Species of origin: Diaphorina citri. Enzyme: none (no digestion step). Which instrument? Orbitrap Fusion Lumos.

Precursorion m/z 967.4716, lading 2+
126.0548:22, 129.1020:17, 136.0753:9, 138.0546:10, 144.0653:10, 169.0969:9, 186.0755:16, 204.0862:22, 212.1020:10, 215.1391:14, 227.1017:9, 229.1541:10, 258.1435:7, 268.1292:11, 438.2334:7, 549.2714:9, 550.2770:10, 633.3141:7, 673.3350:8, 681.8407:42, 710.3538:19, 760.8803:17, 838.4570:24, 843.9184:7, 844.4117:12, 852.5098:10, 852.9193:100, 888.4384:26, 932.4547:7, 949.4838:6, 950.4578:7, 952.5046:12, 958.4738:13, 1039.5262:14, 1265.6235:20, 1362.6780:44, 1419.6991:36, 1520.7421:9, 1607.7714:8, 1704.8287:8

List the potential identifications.
ASAPSTGPPESNPFRSGFK
Estimated confidence: 0.99
Alternative assignments: none

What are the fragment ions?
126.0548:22 [n/a], 129.1020:17 [y1-H2O], 136.0753:9 [n/a], 138.0546:10 [n/a], 144.0653:10 [n/a], 169.0969:9 [internal-AP], 186.0755:16 [n/a], 204.0862:22 [n/a], 212.1020:10 [b3-H2O], 215.1391:14 [n/a], 227.1017:9 [internal-PE], 229.1541:10 [n/a], 258.1435:7 [n/a], 268.1292:11 [n/a], 438.2334:7 [y4], 549.2714:9 [n/a], 550.2770:10 [n/a], 633.3141:7 [y11^2], 673.3350:8 [y12-NH3^2], 681.8407:42 [y12^2], 710.3538:19 [y13^2], 760.8803:17 [y14^2], 838.4570:24 [y7], 843.9184:7 [y16-H2O^2], 844.4117:12 [y16-NH3^2], 852.5098:10 [n/a], 852.9193:100 [y16^2], 888.4384:26 [y17^2], 932.4547:7 [n/a], 949.4838:6 [n/a], 950.4578:7 [n/a], 952.5046:12 [y8], 958.4738:13 [p-H2O^2], 1039.5262:14 [y9], 1265.6235:20 [y11], 1362.6780:44 [y12], 1419.6991:36 [y13], 1520.7421:9 [y14], 1607.7714:8 [y15], 1704.8287:8 [y16]

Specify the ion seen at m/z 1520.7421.
mz=1520.7421; ion=y14; description=the last 14 residues (TGPPESNPFRSGFK), charge 1+

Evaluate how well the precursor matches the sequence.
The error is -2.2 ppm, given a calculated m/z of 967.4738.

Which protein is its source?
Vesicular acetylcholine transporter (LOC103508622, A0A1S3D026), residues 527 to 545 (shared; other genes: 1).

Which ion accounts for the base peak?
m/z 852.9193: y16^2, the last 16 residues (PSTGPPESNPFRSGFK), charge 2+.